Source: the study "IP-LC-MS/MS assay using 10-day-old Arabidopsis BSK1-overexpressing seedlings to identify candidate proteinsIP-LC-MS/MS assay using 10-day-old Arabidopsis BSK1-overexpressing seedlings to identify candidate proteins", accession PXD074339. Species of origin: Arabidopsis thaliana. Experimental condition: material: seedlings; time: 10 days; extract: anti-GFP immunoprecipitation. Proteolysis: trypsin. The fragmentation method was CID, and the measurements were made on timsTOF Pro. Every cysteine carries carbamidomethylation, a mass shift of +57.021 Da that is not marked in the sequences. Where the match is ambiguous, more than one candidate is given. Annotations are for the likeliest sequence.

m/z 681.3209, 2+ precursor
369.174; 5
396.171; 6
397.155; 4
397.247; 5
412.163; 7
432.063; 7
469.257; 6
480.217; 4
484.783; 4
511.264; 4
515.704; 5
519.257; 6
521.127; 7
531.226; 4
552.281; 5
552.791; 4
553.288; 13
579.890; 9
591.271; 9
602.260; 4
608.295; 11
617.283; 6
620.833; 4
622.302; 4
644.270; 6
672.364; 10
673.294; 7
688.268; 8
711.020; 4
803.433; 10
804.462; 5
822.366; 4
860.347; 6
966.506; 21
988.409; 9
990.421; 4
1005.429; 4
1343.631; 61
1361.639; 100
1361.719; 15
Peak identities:
- 552.281: y9^2
- 608.295: y10-NH3^2
- 688.268: b5
- 803.433: y7
- 860.347: b7
- 966.506: y8
- 988.409: b8
- 1361.639: p
Peptide candidates:
#1 EEHYETAQQVK: high, 99%
Chemical formula: C58H88N16O22
Bond coverage: 6 of 10
Species: Arabidopsis thaliana
Order taken from the database: T6-A7, Q9-K11